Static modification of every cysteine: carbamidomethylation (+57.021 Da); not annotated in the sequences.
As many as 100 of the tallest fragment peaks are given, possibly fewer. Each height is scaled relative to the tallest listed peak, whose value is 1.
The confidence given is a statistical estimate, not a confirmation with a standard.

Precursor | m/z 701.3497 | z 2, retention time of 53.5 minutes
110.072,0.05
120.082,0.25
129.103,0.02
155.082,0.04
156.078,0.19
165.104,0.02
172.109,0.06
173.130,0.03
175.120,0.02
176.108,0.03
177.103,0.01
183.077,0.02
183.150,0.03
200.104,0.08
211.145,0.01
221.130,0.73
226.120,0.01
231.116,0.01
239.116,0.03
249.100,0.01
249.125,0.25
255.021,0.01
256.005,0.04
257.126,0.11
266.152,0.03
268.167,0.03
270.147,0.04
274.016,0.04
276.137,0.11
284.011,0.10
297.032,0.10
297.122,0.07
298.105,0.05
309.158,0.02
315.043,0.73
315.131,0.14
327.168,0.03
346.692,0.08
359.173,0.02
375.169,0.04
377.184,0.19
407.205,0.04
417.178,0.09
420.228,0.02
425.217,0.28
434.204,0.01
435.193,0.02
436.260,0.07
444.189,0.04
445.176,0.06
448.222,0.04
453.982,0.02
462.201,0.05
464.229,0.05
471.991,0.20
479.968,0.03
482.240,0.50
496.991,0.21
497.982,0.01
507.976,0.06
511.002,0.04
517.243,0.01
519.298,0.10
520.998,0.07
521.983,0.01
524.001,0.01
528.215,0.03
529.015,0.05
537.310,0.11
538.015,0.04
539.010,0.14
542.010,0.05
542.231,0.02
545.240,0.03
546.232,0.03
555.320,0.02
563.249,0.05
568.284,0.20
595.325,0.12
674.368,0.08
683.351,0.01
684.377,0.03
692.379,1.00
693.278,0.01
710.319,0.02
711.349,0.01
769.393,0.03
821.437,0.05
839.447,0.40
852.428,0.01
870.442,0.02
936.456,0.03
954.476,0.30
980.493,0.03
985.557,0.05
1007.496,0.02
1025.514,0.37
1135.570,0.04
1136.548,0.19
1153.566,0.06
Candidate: TFQADFPLGPATH [confident]
Mods: none
Bond coverage: 10 of 12
Order not shown by the fragments: T1-F2, P10-A11
Explained peaks:
m/z 692.379: y7
m/z 221.130: a2
m/z 482.240: y5
m/z 839.447: y8
m/z 1025.514: y10
m/z 954.476: y9
m/z 425.217: y4
m/z 120.082: immonium F
m/z 249.125: b2
m/z 568.284: y11-H2O 2+
m/z 377.184: b3
m/z 1136.548: y11-NH3
m/z 156.078: y1
m/z 315.131: internal-QAD
m/z 595.325: y6
m/z 257.126: y2
m/z 276.137: internal-FQ
m/z 537.310: internal-PLGPAT
m/z 200.104: internal-QA
m/z 346.692: y7 2+
m/z 674.368: y7-H2O
m/z 436.260: internal-PLGPA
m/z 172.109: internal-QA-CO
m/z 1153.566: y11
m/z 821.437: y8-H2O
m/z 110.072: immonium H
m/z 563.249: b5
m/z 462.201: internal-FQAD
m/z 464.229: y5-H2O
m/z 448.222: b4
m/z 270.147: internal-PAT
m/z 155.082: internal-GP
m/z 1135.570: y11-H2O
m/z 407.205: y4-H2O
m/z 545.240: b5-H2O
m/z 183.150: internal-PL-CO
m/z 327.168: internal-GPAT
m/z 936.456: y9-H2O
m/z 268.167: internal-PLG
m/z 239.116: y2-H2O
m/z 1007.496: y10-H2O
m/z 420.228: y8 2+
m/z 359.173: b3-H2O
m/z 710.319: b6
m/z 211.145: internal-PL
m/z 226.120: internal-GPA
m/z 231.116: b2-H2O

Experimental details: The sample analysed here came from Homo sapiens. Peptides were fragmented with HCD.